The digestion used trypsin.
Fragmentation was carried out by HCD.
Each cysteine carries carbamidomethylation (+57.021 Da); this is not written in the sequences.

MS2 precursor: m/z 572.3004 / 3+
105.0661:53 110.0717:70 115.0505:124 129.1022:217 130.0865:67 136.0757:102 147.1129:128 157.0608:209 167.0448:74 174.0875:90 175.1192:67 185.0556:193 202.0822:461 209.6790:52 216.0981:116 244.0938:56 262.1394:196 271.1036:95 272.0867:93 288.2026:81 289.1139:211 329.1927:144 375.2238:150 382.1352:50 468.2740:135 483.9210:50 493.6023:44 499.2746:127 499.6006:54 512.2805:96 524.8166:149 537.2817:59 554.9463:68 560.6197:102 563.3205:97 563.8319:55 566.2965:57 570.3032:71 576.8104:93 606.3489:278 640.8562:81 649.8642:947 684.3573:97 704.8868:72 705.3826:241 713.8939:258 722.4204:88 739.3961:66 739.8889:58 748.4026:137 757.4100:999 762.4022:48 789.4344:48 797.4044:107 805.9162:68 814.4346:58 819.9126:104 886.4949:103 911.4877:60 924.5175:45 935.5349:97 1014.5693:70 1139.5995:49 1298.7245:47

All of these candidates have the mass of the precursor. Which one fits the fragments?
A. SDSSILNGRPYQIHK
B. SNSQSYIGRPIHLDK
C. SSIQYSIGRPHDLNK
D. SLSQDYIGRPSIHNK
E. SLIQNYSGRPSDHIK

Best fit: B

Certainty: confident, 99%
Fragment ions:
ion	m/z
y1	147.1129
y2	262.1394
y3	375.2238
y4	512.2805
y6	722.4204
y8	935.5349
y8^2	468.2740
y9^2	524.8166
y10^2	606.3489
y11	1298.7245
y11^2	649.8642
y12^2	713.8939
y13^2	757.4100
y14^2	814.4346
b2	202.0822
b3	289.1139
y1-H2O	129.1022
y1-NH3	130.0865
y11-H2O^2	640.8562
y12-H2O^2	704.8868
y13-H2O^2	748.4026
y14-NH3^2	805.9162
b2-NH3	185.0556
b3-H2O	271.1036
b3-NH3	272.0867
a2	174.0875
precursor-H2O^3	566.2965
internal SQ	216.0981
Imm-H	110.0717
Imm-Y	136.0757